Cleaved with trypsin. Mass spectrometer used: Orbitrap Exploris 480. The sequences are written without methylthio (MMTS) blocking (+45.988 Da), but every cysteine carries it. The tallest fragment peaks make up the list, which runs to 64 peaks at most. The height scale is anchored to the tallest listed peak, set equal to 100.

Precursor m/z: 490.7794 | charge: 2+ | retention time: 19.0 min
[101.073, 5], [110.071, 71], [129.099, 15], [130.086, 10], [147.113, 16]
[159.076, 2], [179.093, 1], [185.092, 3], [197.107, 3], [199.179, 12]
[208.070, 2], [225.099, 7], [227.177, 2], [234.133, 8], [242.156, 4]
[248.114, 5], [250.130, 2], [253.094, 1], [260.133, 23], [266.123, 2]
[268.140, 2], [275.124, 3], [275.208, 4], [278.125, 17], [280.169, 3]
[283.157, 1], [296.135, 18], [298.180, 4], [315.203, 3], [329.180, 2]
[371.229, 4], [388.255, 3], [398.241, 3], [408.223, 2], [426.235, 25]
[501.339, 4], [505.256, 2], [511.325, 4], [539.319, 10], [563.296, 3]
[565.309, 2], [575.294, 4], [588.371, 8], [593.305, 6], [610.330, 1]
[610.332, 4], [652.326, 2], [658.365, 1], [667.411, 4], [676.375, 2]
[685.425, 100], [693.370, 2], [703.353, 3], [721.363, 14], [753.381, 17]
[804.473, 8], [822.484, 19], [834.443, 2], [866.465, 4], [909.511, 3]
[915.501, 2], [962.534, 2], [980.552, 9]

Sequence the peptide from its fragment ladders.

The neutral mass of the precursor (m/z 490.7794, 2+) is 979.544 Da.

y series read C-terminus first; origin at water plus a proton (19.018):
y1 147.113: +128.095 = K
y3 388.255: +241.142 = possibly L/I + Q (order not shown)
y4 501.339: +113.084 = L/I
y5 588.371: +87.032 = S
y6 685.425: +97.054 = P
y7 822.484: +137.059 = H
y8 909.511: +87.027 = S
From the end of the y ladder to the whole peptide (MH+): 71.04 = A

Reading from the N-terminal end, the b series starts at a proton (1.007):
b2 159.076: +158.069 = possibly A + S, or G + T (order not shown)
b3 296.135: +137.059 = H
b(n) 593.305: +297.170 = residues left unassigned
b(n) 721.363: +128.058 = Q
b(n) 834.443: +113.080 = L/I
From the final b ion to the full peptide (MH+, water subtracted): 128.10 = K

The matched peptide is ASHPSLQIK, calculated mass 979.545 Da. The steps do not tell L from I, so the letters chosen there are not shown by the ladders.

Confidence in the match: 99%
Peak annotations: imm H at 110.071, y1-NH3 at 130.086, y1 at 147.113, b2 at 159.076, PS internal at 185.092, SH internal at 225.099, a3 at 268.140, b3-H2O at 278.125, b3 at 296.135, SLQ internal at 329.180, y3-NH3 at 371.229, y3 at 388.255, PSLQ internal at 426.235, y4 at 501.339, PSLQI internal at 539.319, a6 at 565.309, b6-H2O at 575.294, y5 at 588.371, b6 at 593.305, y6-H2O at 667.411, y6 at 685.425, a7 at 693.370, b7-H2O at 703.353, b7 at 721.363, y7-H2O at 804.473, y7 at 822.484, b8 at 834.443, y8 at 909.511, parent at 980.552